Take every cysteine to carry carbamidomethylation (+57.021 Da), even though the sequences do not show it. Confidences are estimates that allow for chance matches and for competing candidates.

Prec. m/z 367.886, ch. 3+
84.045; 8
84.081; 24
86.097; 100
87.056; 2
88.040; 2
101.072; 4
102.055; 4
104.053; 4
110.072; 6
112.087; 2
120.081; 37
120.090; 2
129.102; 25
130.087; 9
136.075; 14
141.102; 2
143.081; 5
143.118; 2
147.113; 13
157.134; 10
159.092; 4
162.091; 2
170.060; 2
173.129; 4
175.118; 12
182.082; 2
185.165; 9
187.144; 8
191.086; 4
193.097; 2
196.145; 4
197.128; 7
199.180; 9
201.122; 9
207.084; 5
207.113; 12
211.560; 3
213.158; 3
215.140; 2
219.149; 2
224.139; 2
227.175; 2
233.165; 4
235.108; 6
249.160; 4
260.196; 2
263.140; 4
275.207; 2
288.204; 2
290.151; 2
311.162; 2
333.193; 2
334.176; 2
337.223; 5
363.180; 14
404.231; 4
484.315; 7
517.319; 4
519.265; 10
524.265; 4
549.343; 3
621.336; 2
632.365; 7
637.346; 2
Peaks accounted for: 175.118 is y1, 363.180 is y3, 519.265 is y5, 484.315 is b4, 84.045 is Imm-E-H2O, 84.081 is Imm-K-NH3, 86.097 is Imm-L/I, 102.055 is Imm-E, 104.053 is Imm-M, 112.087 is Imm-R-NH3
Best match: KLEIVGVGMR
Confidence: probable, 90%
Mods: none | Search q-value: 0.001 | Precursor neutral mass: 1100.636 Da

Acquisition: Recorded for this sample: organism: human gut metagenome; material: feces; clinical group: healthy; extract: protein fraction from sequential DNA/RNA/protein extraction, in-gel tryptic digest. Enzyme: trypsin. The peptides were measured on Q Exactive HF.